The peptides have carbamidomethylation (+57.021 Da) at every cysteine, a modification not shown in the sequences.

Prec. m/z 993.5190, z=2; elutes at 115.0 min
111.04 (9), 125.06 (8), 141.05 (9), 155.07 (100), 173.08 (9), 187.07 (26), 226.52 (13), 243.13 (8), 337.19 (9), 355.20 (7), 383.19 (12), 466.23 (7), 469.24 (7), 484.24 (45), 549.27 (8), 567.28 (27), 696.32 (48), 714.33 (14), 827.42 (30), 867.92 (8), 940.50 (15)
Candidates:
1) (pyro)-QASITTELIEIISGASALEG, good, 90%
PTMs: cyclisation to pyroglutamate on the N-terminus; Theoretical neutral mass: 1985.0205 Da; Precursor mass error: +1.5 ppm; Intensity explained: 57%; Backbone bonds with an ion: 5 of 19; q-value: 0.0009; Protein: ATP synthase subunit gamma, mitochondrial (A0A3Q7FRU0); Residues: 316-335; Taxon: Solanum lycopersicum; Measured neutral mass: 1985.023 Da; Order taken from the database: Q1-I4, T6-E7, E10-G20
Interpreted peaks: 696.32 [b7-H2O]; 484.24 [b5]; 827.42 [b8]; 567.28 [b6-H2O]; 187.07 [y2-H2O]; 940.50 [b9]; 714.33 [b7]; 383.19 [b4]; 243.13 [EL internal]; 466.23 [b5-H2O]; 355.20 [a4]

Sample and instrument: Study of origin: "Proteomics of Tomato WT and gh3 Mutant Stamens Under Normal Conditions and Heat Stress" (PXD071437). Sample from Solanum lycopersicum. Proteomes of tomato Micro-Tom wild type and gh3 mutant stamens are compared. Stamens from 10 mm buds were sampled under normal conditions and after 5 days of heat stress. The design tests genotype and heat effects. Conditions of this sample: strain: Micro-Tom; material: stamens from 10 mm floral buds. Enzyme used for proteolysis: trypsin. The spectra were recorded on Q Exactive.